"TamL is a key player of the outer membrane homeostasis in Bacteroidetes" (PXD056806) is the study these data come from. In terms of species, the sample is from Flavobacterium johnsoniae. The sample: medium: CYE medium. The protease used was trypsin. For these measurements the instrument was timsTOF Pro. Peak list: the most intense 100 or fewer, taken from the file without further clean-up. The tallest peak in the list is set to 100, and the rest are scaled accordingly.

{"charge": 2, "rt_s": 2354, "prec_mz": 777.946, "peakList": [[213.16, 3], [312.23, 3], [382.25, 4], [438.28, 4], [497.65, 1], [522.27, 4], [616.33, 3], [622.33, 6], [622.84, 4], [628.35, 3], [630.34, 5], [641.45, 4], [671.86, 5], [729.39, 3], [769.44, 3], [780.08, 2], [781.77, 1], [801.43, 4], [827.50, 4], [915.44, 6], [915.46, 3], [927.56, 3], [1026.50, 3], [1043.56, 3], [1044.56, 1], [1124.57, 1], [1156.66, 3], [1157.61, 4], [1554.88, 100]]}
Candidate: IVVSIKDATPNGNVK
Match confidence: 90%
Modified residues: none
Formula: C68H119N19O22
Calculated monoisotopic mass: 1553.8777 Da
Backbone bonds with an ion: 6 of 14
Protein match: Large ribosomal subunit protein uL14 (rplN, A5FMZ0)
Order not fixed by the main ion series: I1-V2, S4-I5, D7-A8, P10-K15
Peak labels: 628.35 y6; 729.39 y7 +T; 915.46 y9 +DA; 1043.56 y10 +K; 522.27 y10++; 622.33 y12++ +SI; 671.86 y13++ +V; 213.16 b2 +IV; 312.23 b3 +V; 927.56 b9; 1026.50 y10-NH3; 769.44 precursor-NH3++; 1554.88 precursor; 1044.56 y10 isotope